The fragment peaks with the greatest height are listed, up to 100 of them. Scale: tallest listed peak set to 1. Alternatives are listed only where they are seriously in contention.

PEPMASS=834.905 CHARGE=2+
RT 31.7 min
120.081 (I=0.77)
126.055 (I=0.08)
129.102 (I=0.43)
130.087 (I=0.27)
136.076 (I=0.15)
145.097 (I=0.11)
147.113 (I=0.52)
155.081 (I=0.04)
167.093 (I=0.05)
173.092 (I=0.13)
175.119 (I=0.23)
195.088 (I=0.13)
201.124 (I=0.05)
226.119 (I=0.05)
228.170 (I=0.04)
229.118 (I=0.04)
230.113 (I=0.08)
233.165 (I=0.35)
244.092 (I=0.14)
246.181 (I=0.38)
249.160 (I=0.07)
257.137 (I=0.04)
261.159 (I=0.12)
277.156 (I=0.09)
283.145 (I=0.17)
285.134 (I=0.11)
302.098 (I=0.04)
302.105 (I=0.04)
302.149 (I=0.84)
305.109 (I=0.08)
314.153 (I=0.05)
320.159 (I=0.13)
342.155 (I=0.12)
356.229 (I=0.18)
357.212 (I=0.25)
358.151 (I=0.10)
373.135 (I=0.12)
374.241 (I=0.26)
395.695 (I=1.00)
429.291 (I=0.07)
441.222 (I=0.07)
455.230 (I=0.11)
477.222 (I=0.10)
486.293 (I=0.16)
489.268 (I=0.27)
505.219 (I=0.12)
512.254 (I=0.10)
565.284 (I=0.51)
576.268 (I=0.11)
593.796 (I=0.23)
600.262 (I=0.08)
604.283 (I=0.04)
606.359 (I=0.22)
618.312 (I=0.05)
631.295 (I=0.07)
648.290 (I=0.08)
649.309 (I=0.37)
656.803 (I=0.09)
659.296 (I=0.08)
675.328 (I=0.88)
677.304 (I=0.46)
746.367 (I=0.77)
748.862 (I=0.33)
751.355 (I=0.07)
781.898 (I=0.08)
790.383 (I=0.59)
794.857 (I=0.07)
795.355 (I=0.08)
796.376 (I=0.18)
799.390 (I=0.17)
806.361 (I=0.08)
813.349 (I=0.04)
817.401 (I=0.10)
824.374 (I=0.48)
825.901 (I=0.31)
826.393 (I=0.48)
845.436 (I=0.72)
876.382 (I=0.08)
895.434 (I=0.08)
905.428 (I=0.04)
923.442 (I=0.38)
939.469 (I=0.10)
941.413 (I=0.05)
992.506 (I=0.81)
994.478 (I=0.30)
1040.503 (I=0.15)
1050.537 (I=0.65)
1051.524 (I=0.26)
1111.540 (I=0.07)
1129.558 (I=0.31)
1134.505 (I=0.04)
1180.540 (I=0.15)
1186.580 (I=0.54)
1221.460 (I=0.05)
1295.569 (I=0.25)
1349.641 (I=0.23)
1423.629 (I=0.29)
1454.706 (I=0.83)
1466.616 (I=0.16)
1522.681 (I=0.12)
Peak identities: {"Imm-F": 120.081, "y1-H2O": 129.102, "y1-NH3": 130.087, "Imm-Y": 136.076, "a2": 145.097, "y1": 147.113, "b2-H2O": 155.081, "int. GH-CO": 167.093, "b2": 173.092, "int. GH": 195.088, "y2-H2O": 228.170, "int. DQ": 244.092, "y2": 246.181, "int. HF": 285.134, "int. GED": 302.098, "b3-H2O": 302.149, "b3": 320.159, "int. GHF": 342.155, "y3-H2O": 356.229, "y3-NH3": 357.212, "int. YGH": 358.151, "int. EDQ": 373.135, "y3": 374.241, "int. GHFV": 441.222, "y4": 489.268, "int. FYGH": 505.219, "y10²⁺": 565.284, "y11²⁺": 593.796, "y5": 618.312, "b12²⁺": 648.290, "a6": 649.309, "b6-H2O": 659.296, "y6": 675.328, "b6": 677.304, "y7": 746.367, "y13²⁺": 748.862, "y14-H2O²⁺": 790.383, "a7": 796.376, "y14²⁺": 799.390, "b7-H2O": 806.361, "b7": 824.374, "prec-H2O²⁺": 825.901, "prec-NH3²⁺": 826.393, "y8": 845.436, "b8-H2O": 905.428, "b8": 923.442, "y9": 992.506, "b9": 994.478, "y10-H2O": 1111.540, "y10": 1129.558, "b11": 1180.540, "y11": 1186.580, "b12": 1295.569, "y12": 1349.641, "b13": 1423.629, "b14": 1522.681}
Top candidate: ATFYGHFVAGEDQVK (99%)
Modifications: none
Calculated mass: 1667.7944 Da
Matched intensity: 71%
Protein match: Proline dehydrogenase (PSYICH_LOCUS14308, A0A9P0D8L2)
Residues: 124-138
Precursor neutral mass: 1667.795 Da
Residues the ladder does not order: none

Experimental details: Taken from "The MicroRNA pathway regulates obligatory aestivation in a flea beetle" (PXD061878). The sample comes from Psylliodes chrysocephalus. Experimental condition: material: whole body, adult females (pool of 4). Cleaved with trypsin. Instrument: Q Exactive (fragmentation by HCD).